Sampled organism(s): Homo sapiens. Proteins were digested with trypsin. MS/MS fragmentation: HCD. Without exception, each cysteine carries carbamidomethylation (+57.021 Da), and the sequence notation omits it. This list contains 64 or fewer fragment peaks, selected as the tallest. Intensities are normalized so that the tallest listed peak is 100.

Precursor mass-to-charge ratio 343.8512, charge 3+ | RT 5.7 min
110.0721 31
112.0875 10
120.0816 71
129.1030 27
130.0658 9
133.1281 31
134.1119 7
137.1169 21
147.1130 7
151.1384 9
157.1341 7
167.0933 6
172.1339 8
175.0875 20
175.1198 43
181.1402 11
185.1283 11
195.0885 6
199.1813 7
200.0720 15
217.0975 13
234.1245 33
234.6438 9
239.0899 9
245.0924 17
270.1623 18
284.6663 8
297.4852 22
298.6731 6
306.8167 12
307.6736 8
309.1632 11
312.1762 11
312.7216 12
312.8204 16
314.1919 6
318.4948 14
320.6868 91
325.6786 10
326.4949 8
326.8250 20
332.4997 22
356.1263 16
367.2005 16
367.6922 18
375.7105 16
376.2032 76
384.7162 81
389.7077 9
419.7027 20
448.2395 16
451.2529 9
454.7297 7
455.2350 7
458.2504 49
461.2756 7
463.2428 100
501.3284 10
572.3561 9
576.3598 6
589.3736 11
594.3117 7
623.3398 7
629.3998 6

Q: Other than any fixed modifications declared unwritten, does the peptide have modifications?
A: The answer is no.

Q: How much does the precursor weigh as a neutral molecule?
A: First m/z − 1.00728, then × 3: 1028.532 Da.

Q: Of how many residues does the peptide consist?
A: 8 residues in total.

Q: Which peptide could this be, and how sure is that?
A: NFQTAHRR
Posterior probability: 0.99
Close rivals: none found

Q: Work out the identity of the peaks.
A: 110.0721 (immonium H), 112.0875 (immonium R-NH3), 120.0816 (immonium F), 175.1198 (y1), 234.1245 (a2), 234.6438 (y3 2+), 245.0924 (b2-NH3), 270.1623 (y4 2+), 312.1762 (y5-NH3 2+), 314.1919 (y2-NH3), 320.6868 (y5 2+), 375.7105 (y6-H2O 2+), 376.2032 (y6-NH3 2+), 384.7162 (y6 2+), 419.7027 (b7-NH3 2+), 451.2529 (y3-NH3), 458.2504 (y7 2+), 623.3398 (y5-NH3)

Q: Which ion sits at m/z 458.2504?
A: Identity of m/z 458.2504: y7 2+ - the last 7 residues (FQTAHRR), charge 2+.

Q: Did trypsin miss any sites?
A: It contains 1, located after R7.